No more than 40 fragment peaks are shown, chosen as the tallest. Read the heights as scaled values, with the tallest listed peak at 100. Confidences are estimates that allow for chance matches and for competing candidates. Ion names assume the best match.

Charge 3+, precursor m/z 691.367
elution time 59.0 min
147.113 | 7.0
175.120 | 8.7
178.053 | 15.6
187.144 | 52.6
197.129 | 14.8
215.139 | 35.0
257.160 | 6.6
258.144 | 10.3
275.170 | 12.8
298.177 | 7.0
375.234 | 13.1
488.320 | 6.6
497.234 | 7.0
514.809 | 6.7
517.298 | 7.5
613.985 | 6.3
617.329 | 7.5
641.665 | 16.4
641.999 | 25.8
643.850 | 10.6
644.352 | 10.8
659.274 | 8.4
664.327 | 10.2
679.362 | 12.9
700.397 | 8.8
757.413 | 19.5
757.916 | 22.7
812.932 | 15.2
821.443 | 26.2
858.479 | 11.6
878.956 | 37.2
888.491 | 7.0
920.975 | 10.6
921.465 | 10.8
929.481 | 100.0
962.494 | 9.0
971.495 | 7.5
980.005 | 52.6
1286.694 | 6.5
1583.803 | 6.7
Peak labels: y(1) +K (147.11), y(2) +Q (275.17), y(4) +LE (517.30), y(8)^2+ (514.81), y(10) +EE (1286.69), y(10)^2+ (643.85), y(11)^2+ +L (700.40), y(12)^2+ +N (757.41), y(13)^2+ +Q (821.44), y(14)^2+ +D (878.96), y(15)^2+ +T (929.48), y(16)^2+ +T (980.01), b(2) +IT (215.14), y(2)-18 (257.16), y(2)-17 (258.14), y(13)-17^2+ (812.93), y(15)-17^2+ (920.98), y(16)-17^2+ (971.50), b(2)-18 (197.13), b(3)-18 (298.18), a(2) (187.14), y(10)^2+ M+1 (644.35), y(12)^2+ M+1 (757.92)
Ranking: {"ITTDQNLEEIRLELEQK": "near certain"}
Modified residues: none
Molecular formula: C88H150N24O33
Calculated mass: 2071.0797 Da
Share of listed intensity explained: 73%
Backbone bonds with an ion: 11 of 16
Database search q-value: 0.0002
Protein: Slr0909 protein (slr0909, Q55375)
Protein positions: 38-54
Organism: Synechocystis sp.

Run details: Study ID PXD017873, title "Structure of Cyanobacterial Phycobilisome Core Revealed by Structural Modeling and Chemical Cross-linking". Material from Synechocystis sp. PCC 6803 substr. GT-S was analysed. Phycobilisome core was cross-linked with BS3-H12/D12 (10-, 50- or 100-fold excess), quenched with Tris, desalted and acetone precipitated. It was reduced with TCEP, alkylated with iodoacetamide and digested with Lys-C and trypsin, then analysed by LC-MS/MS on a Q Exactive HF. Recorded for this sample: treatment: BS3 chemical cross-linking. Digestion protease: trypsin. Instrument = Q Exactive HF.